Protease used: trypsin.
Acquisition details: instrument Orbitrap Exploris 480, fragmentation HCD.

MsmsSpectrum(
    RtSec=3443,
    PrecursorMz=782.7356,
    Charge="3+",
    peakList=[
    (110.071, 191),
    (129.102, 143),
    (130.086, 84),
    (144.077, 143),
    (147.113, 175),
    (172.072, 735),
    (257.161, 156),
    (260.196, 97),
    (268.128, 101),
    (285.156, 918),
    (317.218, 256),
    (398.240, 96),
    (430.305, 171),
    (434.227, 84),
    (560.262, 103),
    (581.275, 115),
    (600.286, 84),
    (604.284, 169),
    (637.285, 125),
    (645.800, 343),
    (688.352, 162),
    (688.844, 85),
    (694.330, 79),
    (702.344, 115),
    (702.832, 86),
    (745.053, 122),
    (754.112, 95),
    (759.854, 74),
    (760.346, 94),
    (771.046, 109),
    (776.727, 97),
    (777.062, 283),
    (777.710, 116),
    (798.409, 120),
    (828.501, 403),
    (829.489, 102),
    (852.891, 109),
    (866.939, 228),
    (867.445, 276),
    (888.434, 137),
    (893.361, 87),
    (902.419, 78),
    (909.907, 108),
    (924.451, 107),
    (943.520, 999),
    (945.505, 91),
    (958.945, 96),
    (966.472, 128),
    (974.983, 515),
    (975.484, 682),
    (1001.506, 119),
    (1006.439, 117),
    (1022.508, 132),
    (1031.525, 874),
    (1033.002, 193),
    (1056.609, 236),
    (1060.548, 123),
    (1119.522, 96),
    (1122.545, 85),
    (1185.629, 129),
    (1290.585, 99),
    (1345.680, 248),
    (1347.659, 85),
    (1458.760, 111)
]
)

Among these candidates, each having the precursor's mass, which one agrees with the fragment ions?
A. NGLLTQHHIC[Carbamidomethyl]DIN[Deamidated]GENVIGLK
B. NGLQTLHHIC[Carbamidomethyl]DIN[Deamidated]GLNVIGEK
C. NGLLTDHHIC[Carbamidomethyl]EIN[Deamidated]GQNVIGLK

Answer: C
Matches (b and y ions) = 12 for A, 5 for B and 26 for C.

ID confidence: 0.99
Labelled peaks:
mz,ion
110.071,imm H
129.102,y1-H2O
130.086,y1-NH3
144.077,a2
147.113,y1
172.072,b2
257.161,a3
260.196,y2
268.128,b3-NH3
285.156,b3
317.218,y3
398.240,b4
430.305,y4
581.275,b10++
637.285,b11-NH3++
645.800,b11++
702.344,b12++
759.854,b13++
776.727,p-H2O+++
777.062,p-NH3+++
798.409,y14++
828.501,y8
866.939,y15++
867.445,y15++ iso1
888.434,b8
924.451,y16++
943.520,y9
958.945,b17++
966.472,y17-NH3++
974.983,y17++
975.484,y17++ iso1
1001.506,b9
1022.508,y18-H2O++
1031.525,y18++
1056.609,y10
1185.629,y11
1290.585,b11
1345.680,y12
1458.760,y13